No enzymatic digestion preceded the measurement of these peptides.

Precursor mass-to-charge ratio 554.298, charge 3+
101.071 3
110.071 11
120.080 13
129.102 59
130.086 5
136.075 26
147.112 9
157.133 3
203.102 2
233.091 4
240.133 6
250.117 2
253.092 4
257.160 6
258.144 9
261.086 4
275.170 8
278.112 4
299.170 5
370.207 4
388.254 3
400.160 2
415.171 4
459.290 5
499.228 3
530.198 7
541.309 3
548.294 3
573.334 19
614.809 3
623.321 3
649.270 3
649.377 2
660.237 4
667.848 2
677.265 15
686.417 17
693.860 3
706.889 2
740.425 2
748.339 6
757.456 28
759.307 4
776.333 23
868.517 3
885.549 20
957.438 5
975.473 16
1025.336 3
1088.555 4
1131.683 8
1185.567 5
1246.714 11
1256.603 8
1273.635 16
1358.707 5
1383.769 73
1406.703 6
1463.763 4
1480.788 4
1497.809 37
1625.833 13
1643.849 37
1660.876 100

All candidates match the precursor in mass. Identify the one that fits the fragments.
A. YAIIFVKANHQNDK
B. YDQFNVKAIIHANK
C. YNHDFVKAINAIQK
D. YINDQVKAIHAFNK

C, YNHDFVKAINAIQK.

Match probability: 99%
Interpreted peaks:
y1: 147.11
y2: 275.17
y3: 388.25
y4: 459.29
y5: 573.33
y6: 686.42
y7: 757.46
y8: 885.55
y10: 1131.68
y11: 1246.71
y12: 1383.77
y13: 1497.81
b2: 278.11
b3: 415.17
b4: 530.20
b5: 677.27
b6: 776.33
b8: 975.47
b9: 1088.56
b11: 1273.64
b12^2+: 693.86
y1-H2O: 129.10
y1-NH3: 130.09
y2-H2O: 257.16
y2-NH3: 258.14
y7-NH3: 740.43
y8-NH3: 868.52
y13-NH3: 1480.79
b2-NH3: 261.09
b5-NH3: 660.24
b6-NH3: 759.31
b10-NH3: 1185.57
b11-NH3: 1256.60
a2: 250.12
a5: 649.27
a6: 748.34
p-H2O^3+: 548.29
p: 1660.88
HD internal: 253.09
AIN internal: 299.17
AINA internal: 370.21
HDF internal: 400.16
HDFV internal: 499.23
imm Q: 101.07
imm H: 110.07
imm F: 120.08
imm Y: 136.08